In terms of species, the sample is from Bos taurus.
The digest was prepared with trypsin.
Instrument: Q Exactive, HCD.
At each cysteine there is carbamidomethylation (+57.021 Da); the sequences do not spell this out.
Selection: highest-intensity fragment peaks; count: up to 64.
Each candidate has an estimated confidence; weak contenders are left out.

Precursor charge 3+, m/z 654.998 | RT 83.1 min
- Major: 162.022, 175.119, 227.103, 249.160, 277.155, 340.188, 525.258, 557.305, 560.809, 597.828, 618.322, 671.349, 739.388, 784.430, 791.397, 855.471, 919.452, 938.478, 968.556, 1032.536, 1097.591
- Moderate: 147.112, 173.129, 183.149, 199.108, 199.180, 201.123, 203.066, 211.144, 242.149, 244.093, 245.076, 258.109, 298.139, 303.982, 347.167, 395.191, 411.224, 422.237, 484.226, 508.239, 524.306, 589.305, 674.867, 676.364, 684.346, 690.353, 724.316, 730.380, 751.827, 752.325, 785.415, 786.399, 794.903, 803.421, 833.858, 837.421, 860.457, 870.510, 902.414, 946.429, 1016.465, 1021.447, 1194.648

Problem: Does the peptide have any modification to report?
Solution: Yes, as follows: deamidation on N7.

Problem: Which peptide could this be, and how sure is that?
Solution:
1. EDLQELN[Deamidated]DRLAVYIDR: very high

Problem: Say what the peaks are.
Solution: 618.322 = y10^2+, 560.809 = y9^2+, 739.388 = y12^2+, 175.119 = y1, 837.421 = b14^2+, 674.867 = y11^2+, 794.903 = y13-17^2+, 803.421 = y13^2+, 245.076 = b2, 730.380 = y12-18^2+

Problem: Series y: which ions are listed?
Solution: y1, y9, y10, y11, y12 and y13.